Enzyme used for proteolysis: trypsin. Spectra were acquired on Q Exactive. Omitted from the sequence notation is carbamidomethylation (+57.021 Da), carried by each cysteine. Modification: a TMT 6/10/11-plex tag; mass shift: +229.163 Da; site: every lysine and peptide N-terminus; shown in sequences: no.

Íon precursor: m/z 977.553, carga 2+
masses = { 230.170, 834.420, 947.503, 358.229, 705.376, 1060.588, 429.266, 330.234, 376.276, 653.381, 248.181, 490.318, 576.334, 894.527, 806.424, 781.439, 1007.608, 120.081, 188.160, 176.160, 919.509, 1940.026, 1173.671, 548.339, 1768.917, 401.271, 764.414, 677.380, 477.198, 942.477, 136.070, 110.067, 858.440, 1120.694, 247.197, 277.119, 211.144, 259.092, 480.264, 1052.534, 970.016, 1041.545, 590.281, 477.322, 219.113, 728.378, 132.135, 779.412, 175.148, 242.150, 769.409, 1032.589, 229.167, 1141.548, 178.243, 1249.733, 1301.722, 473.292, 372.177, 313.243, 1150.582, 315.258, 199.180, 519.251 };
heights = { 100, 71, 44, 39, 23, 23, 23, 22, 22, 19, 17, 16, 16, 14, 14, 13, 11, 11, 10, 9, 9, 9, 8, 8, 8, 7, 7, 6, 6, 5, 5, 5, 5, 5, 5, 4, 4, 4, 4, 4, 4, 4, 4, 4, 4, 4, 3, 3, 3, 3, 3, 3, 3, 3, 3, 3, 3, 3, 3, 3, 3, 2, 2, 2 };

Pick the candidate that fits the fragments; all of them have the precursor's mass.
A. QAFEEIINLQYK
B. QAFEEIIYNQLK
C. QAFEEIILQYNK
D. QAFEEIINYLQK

Option C: QAFEEIILQYNK.

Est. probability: 99%
Peak identities: 376.28: y1; 490.32: y2; 653.38: y3; 781.44: y4; 894.53: y5; 1007.61: y6; 1120.69: y7; 1249.73: y8; 358.23: b1; 429.27: b2; 576.33: b3; 705.38: b4; 834.42: b5; 947.50: b6; 1060.59: b7; 1173.67: b8; 1301.72: b9; 473.29: y2-NH3; 764.41: y4-NH3; 330.23: a1; 401.27: a2; 548.34: a3; 677.38: a4; 806.42: a5; 919.51: a6; 1032.59: a7; 219.11: internal AF; 242.15: internal LQ; 259.09: internal EE; 277.12: internal FE; 372.18: internal EEI; 477.20: internal AFEE; 120.08: imm F; 230.17: whole tag